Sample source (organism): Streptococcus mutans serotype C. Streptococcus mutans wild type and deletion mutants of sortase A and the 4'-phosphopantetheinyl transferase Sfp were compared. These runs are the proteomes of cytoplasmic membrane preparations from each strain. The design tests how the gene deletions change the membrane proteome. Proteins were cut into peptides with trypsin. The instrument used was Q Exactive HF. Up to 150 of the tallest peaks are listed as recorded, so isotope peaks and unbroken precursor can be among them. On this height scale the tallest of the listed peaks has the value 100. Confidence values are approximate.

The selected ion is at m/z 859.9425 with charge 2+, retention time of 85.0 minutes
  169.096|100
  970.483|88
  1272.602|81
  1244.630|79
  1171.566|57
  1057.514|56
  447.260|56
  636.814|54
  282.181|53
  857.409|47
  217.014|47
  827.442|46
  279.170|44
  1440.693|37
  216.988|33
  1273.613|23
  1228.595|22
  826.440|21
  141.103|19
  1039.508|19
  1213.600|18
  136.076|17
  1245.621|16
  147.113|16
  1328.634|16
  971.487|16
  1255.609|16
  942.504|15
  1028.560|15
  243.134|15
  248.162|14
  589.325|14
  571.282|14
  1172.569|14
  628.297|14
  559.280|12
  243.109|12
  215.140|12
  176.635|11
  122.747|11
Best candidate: RGELDTANISNTPALF
Conf.: 90%
Could also be: none
Precursor error: +4.0 ppm
From protein: Peptide ABC transporter substrate-binding protein (IGS65_006550, A0AAX1K1D8)
Protein positions: 266-281
Species: Streptococcus mutans
Observed mass: 1717.870 Da
Residues the ladder does not order: R1-D5, T6-N8, P13-A14, L15-F16
Explained peaks: 169.096 int(PA), 970.483 b9+, 1272.602 b12+, 1171.566 b11+, 1057.514 b10+, 447.260 y4+, 636.814 b12++, 282.181 int(PAL), 857.409 b8+, 279.170 y2+, 1440.693 b14+, 1273.613 b12+ iso1, 141.103 int(PA-CO), 1039.508 b10-H2O+, 971.487 b9+ iso1, 1255.609 b12-NH3+, 243.134 int(EL), 571.282 b5+, 1172.569 b11+ iso1, 628.297 b12-NH3++, 215.140 int(EL-CO)